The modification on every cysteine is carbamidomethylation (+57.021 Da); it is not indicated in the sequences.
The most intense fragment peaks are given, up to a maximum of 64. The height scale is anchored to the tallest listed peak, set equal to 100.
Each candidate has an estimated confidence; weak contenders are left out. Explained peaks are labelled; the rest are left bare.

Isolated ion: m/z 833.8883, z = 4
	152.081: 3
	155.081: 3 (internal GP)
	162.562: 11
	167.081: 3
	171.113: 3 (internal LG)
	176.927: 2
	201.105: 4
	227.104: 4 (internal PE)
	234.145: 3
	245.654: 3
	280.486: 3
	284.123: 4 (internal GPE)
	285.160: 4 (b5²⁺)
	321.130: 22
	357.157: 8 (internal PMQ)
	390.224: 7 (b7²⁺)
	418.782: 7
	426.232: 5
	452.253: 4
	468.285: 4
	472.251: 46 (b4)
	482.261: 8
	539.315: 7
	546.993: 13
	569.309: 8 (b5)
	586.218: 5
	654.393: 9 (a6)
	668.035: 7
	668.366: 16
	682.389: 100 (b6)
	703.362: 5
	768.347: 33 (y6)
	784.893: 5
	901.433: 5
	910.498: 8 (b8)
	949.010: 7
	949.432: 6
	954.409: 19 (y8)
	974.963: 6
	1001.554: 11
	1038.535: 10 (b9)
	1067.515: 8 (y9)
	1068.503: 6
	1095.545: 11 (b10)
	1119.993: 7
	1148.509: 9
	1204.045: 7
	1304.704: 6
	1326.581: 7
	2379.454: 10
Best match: RSLDPLPMQGPELGVQADDMDLGEPEHEEK
Probability correct: 90%
Modified residues: none | Elemental formula: C140H222N38O52S2 | Mass error: -2.9 ppm | Intensity explained: 56% | Measured neutral mass: 3331.524 Da

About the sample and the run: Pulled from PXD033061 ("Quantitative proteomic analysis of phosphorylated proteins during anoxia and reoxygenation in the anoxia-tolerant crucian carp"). The sample derives from Carassius carassius. Conditions of this sample: material: brain; extract: phosphopeptides (TiO2 enrichment). The protease here was trypsin. The measurements were made on Q Exactive.